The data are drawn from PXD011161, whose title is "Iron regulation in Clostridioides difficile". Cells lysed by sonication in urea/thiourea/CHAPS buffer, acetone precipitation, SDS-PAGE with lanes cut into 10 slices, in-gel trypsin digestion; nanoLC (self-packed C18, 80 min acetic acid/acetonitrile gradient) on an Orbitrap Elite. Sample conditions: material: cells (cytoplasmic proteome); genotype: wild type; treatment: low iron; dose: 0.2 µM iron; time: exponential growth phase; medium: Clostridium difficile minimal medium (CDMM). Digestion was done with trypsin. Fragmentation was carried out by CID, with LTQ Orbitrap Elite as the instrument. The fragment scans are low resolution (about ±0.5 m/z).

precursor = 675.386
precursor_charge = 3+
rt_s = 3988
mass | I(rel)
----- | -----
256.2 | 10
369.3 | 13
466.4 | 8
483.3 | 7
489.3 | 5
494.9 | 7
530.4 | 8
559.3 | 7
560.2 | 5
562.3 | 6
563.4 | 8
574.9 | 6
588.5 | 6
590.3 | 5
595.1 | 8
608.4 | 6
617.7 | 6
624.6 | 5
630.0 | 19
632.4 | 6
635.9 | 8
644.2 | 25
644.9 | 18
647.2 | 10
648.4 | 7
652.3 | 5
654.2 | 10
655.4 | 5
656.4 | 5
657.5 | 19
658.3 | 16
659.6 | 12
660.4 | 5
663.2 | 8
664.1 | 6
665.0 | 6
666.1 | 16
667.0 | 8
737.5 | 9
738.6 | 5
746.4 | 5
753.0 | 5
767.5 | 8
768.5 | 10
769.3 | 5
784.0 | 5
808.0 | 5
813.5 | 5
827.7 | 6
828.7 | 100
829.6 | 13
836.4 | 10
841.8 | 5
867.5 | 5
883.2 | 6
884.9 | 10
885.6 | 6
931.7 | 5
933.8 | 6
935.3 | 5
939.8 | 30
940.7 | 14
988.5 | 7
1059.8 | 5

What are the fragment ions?
256.2 -> b3+, 369.3 -> b4+, 466.4 -> b5+ or y8++, 483.3 -> b10++, 489.3 -> y4+, 530.4 -> y10++, 588.5 -> y5+, 595.1 -> y11++, 644.2 -> y12++, 737.5 -> b8+, 738.6 -> b8+ M+1, 768.5 -> b16++, 828.7 -> y16++, 836.4 -> b9+, 884.9 -> y17++, 931.7 -> y8+, 939.8 -> b19++, 988.5 -> y9+, 1059.8 -> y10+

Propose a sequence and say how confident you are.
GVVIPVTAVEAGPM[Oxidation]VVTQIK
Reliability: very strong